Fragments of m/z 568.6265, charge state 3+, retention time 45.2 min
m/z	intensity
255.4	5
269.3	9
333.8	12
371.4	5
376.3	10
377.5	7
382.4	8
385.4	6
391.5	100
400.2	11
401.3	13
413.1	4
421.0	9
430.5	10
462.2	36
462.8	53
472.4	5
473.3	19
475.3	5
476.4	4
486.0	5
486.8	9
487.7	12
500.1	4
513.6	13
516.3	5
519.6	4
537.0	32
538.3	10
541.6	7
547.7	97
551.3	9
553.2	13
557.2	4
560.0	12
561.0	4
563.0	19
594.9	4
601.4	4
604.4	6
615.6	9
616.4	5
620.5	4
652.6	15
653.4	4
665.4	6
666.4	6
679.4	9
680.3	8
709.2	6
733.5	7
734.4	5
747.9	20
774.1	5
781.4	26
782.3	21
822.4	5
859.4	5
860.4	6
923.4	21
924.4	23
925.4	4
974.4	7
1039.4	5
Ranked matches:
  (+229.16)-VAHEDPM(+15.99)YDIIR [0.99]
PTMs: a TMT 6/10/11-plex tag on the N-terminus and oxidation on M7 | Molecular formula: C72[13C]4H119N18[15N]O23S | Calculated monoisotopic mass: 1702.8551 Da | Backbone bonds with an ion: 7 of 11 | Source protein: Retinitis pigmentosa 9 protein (RP9, Q8TA86) | Protein positions: 135-146 | Protein's organism: Homo sapiens | Precursor neutral mass: 1702.858 Da | Order not fixed by the main ion series: V1-A2, P6-M7, I10-R12
Matched peaks: 391.5 b5^2, 462.2 y7^2, 781.4 b5, 923.4 y7, 563.0 precursor-18^3, 652.6 b9^2 or y10^2, 401.3 y3, 513.6 b7^2, 333.8 b4^2, 400.2 b2, 269.3 b3^2, 679.4 y5, 666.4 b4, 860.4 b6-18, 516.3 y4, 594.9 b8^2

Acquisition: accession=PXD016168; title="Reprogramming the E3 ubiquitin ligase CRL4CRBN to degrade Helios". This sample is of Homo sapiens origin. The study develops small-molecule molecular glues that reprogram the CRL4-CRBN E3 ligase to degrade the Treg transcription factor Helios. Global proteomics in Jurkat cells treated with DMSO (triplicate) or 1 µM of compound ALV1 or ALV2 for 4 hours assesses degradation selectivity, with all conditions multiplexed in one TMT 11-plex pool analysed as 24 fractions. Sample details: run type: fraction series; strain: Jurkat; material: cells; health: T-cell acute lymphoblastic leukemia cell line; time: 4 hours; tmt channels: vehicle (DMSO) x3, ALV1 1 µM, ALV2 1 µM; fraction: 5. Protein digestion was performed with trypsin. For these measurements the instrument was Orbitrap Fusion Lumos and fragmentation was done by CID. MS2 resolution: low (0.5 m/z tolerance).